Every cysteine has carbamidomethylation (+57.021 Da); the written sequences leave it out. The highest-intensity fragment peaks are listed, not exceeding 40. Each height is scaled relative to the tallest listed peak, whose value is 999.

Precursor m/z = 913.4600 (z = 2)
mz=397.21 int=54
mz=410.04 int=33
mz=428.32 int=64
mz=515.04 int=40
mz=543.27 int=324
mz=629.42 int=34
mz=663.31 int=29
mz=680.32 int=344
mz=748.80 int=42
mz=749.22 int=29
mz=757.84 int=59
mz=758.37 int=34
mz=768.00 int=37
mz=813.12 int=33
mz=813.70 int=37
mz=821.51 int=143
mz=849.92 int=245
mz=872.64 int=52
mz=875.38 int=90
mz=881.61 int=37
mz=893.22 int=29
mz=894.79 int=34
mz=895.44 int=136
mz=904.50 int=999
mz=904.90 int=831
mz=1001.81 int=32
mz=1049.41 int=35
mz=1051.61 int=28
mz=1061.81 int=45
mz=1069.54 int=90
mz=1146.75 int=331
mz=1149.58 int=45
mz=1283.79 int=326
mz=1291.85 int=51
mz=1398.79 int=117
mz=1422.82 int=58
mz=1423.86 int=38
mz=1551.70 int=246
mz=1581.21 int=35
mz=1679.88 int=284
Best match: IAKDDHPGVQMVMEQK
Estimated confidence: firm
Not ruled out: none close
Mods: none
Elemental formula: C77H128N22O25S2
Calculated mass: 1824.8862 Da
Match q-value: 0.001
Residues whose order the peaks leave open: I1-A2, K3-D4, P7-Q10, M11-V12
Interpreted peaks:
y10: 1146.75
y11: 1283.79
y12: 1398.79
y14(2+): 821.51
b4: 428.32
b5: 543.27
b6: 680.32
b10: 1061.81
b12: 1291.85
b13: 1422.82
b14: 1551.70
b15: 1679.88
y7-H2O: 875.38
b6-NH3: 663.31
precursor-H2O(2+): 904.50
b13+i: 1423.86

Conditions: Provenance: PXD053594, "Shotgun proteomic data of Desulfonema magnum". Source organism: Desulfonema magnum str. Montpellier. Experimental condition: material: cells; medium: succinate; extract: whole-cell lysate, in-solution tryptic digest (shotgun). The proteins had been digested by trypsin. The experiment used Bruker Daltonics amaZon series as its mass spectrometer. Fragments were measured at unit resolution, so match them within 0.5 m/z.